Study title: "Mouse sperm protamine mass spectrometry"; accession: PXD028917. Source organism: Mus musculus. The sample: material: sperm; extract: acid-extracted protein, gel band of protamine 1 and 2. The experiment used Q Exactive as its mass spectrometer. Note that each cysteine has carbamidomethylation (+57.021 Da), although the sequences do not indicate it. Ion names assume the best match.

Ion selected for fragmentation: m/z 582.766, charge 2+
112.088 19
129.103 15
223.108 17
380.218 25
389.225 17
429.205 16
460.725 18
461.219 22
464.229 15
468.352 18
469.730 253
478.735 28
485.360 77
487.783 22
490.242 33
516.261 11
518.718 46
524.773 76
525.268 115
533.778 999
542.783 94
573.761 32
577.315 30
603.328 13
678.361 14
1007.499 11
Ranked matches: no reliable match